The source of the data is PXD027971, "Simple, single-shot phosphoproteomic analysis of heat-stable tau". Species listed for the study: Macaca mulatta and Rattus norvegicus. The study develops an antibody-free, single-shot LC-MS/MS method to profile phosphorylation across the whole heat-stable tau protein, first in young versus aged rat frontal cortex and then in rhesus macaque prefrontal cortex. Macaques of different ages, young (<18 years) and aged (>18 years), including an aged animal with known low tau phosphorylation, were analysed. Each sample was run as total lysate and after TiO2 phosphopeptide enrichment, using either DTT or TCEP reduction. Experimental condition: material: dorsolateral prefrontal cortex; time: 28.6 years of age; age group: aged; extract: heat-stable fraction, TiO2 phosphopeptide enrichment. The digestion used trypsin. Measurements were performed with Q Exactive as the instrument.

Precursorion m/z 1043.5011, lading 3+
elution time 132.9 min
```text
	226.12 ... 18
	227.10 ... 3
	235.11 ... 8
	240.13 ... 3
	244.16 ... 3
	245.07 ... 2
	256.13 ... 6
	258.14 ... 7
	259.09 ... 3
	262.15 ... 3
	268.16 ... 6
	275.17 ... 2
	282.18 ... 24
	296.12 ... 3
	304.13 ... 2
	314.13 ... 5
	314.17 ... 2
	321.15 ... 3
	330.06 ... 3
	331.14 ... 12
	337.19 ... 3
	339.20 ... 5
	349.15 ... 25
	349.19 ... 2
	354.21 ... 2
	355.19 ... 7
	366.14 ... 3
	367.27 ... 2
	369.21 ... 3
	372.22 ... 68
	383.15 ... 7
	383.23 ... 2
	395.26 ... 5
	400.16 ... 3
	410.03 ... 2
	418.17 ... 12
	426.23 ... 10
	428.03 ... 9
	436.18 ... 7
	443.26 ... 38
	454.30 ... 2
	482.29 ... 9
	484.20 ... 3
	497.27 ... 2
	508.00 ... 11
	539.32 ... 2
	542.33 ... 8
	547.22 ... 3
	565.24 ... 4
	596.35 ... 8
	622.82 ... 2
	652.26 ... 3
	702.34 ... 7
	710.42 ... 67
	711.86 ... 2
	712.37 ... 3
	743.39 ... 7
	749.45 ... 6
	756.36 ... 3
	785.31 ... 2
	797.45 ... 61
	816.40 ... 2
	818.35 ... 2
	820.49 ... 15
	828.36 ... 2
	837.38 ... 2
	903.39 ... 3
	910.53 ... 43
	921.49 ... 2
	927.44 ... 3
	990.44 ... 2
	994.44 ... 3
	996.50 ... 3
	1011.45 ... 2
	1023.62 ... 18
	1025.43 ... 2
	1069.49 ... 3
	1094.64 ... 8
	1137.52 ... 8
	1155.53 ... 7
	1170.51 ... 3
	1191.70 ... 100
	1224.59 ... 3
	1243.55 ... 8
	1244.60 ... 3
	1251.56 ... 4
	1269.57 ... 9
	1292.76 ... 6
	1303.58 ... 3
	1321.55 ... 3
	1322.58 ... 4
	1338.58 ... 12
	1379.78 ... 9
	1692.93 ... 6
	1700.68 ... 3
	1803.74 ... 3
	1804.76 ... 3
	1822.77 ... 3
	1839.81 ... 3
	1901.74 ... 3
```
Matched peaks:
y2 +QK	275.17
y3 +P	372.22
y4 +A	443.26
y5 +V	542.33
y7 +PA	710.42
y8 +S	797.45
y9 +L	910.53
y10 +L	1023.62
y12 +PA	1191.70
y12^2	596.35
y13 +T	1292.76
y14 +S	1379.78
y26^3	927.44
b3 +NSF	349.15
b4 +S	436.18
b7 +FSD	785.31
b10 +EKL	1155.53
b11 +N	1269.57
y2-NH3	258.14
y3-H2O	354.21
y3-NH3	355.19
y4-NH3	426.23
y11-NH3^2	539.32
b3-H2O	331.14
b4-H2O	418.17
b5-H2O	565.24
b6-H2O	652.26
b10-H2O	1137.52
b11-H2O	1251.56
b12-H3PO4	1338.58
b17-H3PO4	1839.81
a3	321.15
PQ internal	226.12
SF internal	235.11
DE internal	245.07
SPA internal	256.13
PAV internal	268.16
PAL internal	282.18
PTD-H2O internal	296.12
PTD internal	314.13
PAVA internal	339.20
LSPA internal	369.21
TPAL internal	383.23
PALLS internal	482.29
Candidate: NSFSFSDEKLNS(+79.97)PTDSTPALLSPAVAPQK 0.95
Modifications: phosphorylation on S12
Theoretical neutral mass: 3127.4751 Da
Share of listed intensity explained: 76%
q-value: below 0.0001
From protein: Regulator of cell cycle (RGCC, F6PM60)
Species: Macaca mulatta
Precursor neutral mass: 3127.481 Da
Residues the ladder does not order: N1-F3, F5-D7, E8-L10, S12-D15, P18-A19, P23-A24, Q28-K29